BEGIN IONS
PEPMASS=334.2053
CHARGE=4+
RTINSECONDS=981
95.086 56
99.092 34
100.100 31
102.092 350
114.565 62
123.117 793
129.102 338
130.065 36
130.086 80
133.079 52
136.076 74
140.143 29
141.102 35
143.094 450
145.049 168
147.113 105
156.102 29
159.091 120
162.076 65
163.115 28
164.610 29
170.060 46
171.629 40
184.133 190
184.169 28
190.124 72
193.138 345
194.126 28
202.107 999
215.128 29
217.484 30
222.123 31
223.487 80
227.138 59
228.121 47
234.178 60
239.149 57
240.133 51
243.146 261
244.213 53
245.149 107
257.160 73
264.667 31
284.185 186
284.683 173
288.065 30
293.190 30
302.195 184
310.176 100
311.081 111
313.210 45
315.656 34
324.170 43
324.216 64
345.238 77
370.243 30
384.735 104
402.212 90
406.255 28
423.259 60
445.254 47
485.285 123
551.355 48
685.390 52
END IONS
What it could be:
#1 KQINLWKIYK - 90%
PTMs: none; Formula: C65H104N16O14; Calculated monoisotopic mass: 1332.7918 Da; Precursor error: +0.2 ppm; Share of listed intensity explained: 15%; Source protein: AT-rich interactive domain-containing protein 5A (ARID5A, Q03989); Location: 85-94; Organism: Homo sapiens; Observed mass: 1332.792 Da
Peak identities: 147.113 y1, 310.176 y2, 423.259 y3, 551.355 y4, 257.160 b2, 370.243 b3, 129.102 y1-H2O, 130.086 y1-NH3, 239.149 b2-H2O, 240.133 b2-NH3, 136.076 imm(Y), 159.091 imm(W)

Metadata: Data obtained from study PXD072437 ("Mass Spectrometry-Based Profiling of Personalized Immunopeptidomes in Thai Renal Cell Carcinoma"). The sample was prepared from Homo sapiens. Immunopeptidomes of renal cell carcinoma tumours from 13 patients were profiled to find tumour-specific HLA class I ligands and neoantigens. Patient exome sequencing gave personalised protein databases. Peptides were identified by database search and de novo sequencing, and each tumour's peptides were fractionated and run as a fraction series. The sample: material: kidney tumour tissue; clinical group: renal cell carcinoma; extract: HLA class I immunopeptides (W6/32 immunoprecipitation); fraction: 5. No protease step here; the peptides were measured undigested. The spectra were recorded on Q Exactive HF.